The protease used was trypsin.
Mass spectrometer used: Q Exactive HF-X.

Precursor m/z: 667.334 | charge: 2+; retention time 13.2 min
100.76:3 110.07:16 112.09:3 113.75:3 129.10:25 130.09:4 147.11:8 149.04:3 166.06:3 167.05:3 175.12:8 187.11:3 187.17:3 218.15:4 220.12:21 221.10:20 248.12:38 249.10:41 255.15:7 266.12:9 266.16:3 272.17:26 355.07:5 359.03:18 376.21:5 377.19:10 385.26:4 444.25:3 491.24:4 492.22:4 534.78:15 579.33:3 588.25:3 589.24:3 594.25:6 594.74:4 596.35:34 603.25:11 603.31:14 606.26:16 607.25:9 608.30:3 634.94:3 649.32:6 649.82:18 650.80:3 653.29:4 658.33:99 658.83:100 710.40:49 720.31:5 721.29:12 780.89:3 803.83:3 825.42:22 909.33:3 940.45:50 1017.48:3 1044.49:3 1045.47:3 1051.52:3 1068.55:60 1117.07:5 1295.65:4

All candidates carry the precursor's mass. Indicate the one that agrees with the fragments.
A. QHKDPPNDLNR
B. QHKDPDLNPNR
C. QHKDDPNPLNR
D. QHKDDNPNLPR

Answer: D
The b and y ion matches total 7 for A, 7 for B, 8 for C and 11 for D.

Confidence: almost certain, 99%
Peak annotations: p-NH3++ (658.83) | p-H2O++ (658.33) | y(9) (1068.55) | y(8) (940.45) | y(6) (710.40) | b(2)-NH3 (249.10) | b(2)-H2O (248.12) | y(5) (596.35) | y(2) (272.17) | y(7) (825.42) | imm. H (110.07) | b(5)-H2O (606.26) | y(9)++ (534.78) | y(10)++ (603.31) | b(6)-NH3 (721.29) | b(3)-NH3 (377.19) | b(2) (266.12) | b(5)-NH3 (607.25) | y(1) (175.12) | y(2)-NH3 (255.15) | b(3)-H2O (376.21) | b(6)-H2O (720.31) | b(4)-H2O (491.24) | b(4)-NH3 (492.22) | y(3) (385.26) | y(9)-NH3 (1051.52) | int. HK (266.16) | b(9)-NH3 (1045.47) | imm. R-NH3 (112.09) | b(9)-H2O (1044.49) | y(5)-NH3 (579.33)